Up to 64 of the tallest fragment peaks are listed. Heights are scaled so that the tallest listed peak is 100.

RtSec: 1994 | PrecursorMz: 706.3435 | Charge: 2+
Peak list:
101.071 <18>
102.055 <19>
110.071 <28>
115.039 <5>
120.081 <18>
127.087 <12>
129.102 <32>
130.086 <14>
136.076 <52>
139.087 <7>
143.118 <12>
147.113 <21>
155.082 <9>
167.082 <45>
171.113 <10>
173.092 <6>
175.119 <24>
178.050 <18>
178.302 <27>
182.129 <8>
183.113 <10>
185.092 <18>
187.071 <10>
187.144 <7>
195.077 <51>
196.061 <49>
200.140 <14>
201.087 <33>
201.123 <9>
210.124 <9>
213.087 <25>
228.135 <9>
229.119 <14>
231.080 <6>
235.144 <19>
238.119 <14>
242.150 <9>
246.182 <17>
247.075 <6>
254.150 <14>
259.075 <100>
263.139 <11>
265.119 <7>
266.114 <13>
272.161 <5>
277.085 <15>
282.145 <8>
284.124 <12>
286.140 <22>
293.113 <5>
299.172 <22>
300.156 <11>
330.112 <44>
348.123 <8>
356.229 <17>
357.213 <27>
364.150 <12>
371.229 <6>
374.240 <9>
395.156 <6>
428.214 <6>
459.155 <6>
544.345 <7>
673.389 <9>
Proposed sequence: EM[Oxidation]AEYVEGIQVK
Confidence in the match: 0.99
Calculated monoisotopic mass: 1410.6701 Da
Mass error: +1.7 ppm
Explained intensity: 48%
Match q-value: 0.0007
Precursor neutral mass: 1410.672 Da
Stretches of unproven order: E1-M2, E4-V6, G8-I9
Matched peaks: y(1) = 147.11; y(2) = 246.18; y(3) = 374.24; y(5) = 544.35; y(6) = 673.39; b(2) = 277.09; b(3) = 348.12; y(1)-H2O = 129.10; y(1)-NH3 = 130.09; y(3)-H2O = 356.23; y(3)-NH3 = 357.21; b(2)-CH4SO = 213.09; b(2)-H2O = 259.08; b(3)-CH4SO = 284.12; b(3)-H2O = 330.11; b(4)-H2O = 459.16; a(1) = 102.06; internal EGI-H2O = 282.15; internal VEG = 286.14; internal GIQ = 299.17; internal EGI = 300.16; internal AEY = 364.15; internal EGIQ = 428.21; imm Q = 101.07; imm Y = 136.08

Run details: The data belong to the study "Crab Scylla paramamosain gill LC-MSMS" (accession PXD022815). Sampled organism(s): Scylla paramamosain. Enzyme used for proteolysis: trypsin. The mass spectrometer used was Orbitrap Fusion Lumos, with HCD as the fragmentation method.